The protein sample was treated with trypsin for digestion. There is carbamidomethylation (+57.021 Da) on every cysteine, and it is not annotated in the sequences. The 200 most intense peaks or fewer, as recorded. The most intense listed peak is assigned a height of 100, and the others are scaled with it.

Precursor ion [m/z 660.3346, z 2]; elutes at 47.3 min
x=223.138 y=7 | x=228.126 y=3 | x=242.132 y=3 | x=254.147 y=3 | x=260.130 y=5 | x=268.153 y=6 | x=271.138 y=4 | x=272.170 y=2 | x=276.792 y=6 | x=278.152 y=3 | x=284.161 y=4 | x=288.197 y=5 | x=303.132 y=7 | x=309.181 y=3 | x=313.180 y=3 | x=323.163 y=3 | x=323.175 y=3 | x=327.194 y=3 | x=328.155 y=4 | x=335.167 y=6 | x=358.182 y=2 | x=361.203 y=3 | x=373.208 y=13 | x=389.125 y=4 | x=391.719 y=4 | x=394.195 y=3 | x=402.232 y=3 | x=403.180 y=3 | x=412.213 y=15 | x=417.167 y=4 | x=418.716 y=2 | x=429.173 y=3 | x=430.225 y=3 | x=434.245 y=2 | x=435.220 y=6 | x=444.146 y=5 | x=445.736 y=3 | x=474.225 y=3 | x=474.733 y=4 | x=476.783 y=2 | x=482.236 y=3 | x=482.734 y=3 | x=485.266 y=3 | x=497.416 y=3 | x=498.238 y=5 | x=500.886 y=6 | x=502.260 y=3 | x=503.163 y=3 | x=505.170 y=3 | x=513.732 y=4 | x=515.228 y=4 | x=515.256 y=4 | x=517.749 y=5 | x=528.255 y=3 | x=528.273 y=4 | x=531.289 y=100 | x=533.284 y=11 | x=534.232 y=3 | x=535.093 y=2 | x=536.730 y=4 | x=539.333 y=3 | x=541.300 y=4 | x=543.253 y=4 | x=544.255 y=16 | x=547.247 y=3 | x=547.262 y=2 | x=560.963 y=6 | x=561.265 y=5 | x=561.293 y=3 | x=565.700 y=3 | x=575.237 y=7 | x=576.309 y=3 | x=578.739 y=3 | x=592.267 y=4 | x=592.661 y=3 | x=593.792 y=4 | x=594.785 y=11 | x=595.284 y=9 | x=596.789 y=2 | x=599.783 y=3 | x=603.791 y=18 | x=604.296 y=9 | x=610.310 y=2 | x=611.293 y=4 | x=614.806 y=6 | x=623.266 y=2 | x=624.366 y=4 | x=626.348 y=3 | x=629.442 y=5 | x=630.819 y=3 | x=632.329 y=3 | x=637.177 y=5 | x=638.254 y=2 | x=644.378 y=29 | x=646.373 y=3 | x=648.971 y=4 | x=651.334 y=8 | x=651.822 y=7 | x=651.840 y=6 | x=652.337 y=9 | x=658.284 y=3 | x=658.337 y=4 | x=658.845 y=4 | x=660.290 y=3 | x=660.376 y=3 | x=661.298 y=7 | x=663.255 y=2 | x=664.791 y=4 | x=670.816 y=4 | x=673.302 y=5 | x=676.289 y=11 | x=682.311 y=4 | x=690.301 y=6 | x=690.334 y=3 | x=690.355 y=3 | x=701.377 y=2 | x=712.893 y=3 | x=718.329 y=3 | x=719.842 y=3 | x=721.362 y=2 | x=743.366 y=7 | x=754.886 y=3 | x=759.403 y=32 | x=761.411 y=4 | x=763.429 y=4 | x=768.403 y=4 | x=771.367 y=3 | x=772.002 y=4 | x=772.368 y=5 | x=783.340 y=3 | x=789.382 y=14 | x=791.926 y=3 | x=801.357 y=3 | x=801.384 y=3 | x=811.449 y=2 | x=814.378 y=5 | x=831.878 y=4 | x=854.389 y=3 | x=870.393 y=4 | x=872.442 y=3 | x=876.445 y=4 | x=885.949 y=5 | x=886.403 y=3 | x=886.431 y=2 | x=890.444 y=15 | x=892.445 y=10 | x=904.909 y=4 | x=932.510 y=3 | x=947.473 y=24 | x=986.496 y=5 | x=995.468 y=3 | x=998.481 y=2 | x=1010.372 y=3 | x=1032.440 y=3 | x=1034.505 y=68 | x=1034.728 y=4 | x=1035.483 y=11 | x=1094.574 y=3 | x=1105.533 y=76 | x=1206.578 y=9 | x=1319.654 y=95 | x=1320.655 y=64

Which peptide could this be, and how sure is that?
LTASGMDIPVGMK
Chance of being right: 99%
Competing matches: none found

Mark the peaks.
278.152 is y2; 335.167 is y3; 434.245 is y4; 531.289 is y5; 644.378 is y6; 759.403 is y7; 890.444 is y8; 445.736 is y8^2+; 947.473 is y9; 1034.505 is y10; 517.749 is y10^2+; 1105.533 is y11; 1206.578 is y12; 603.791 is y12^2+; 373.208 is b4; 430.225 is b5; 561.265 is b6; 676.289 is b7; 789.382 is b8; 886.431 is b9; 872.442 is y8-H2O; 544.255 is y11-H2O^2+; 594.785 is y12-H2O^2+; 412.213 is b5-H2O; 543.253 is b6-H2O; 658.284 is b7-H2O; 771.367 is b8-H2O; 402.232 is a5; 651.334 is precursor-H2O^2+; 651.822 is precursor-NH3^2+; 254.147 is internal-PVG; 595.284 is y12-H2O^2+ isotope; 604.296 is y12^2+ isotope; 651.840 is precursor-H2O^2+ isotope; 652.337 is precursor-H2O^2+ 2nd isotope

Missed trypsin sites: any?
No site was missed.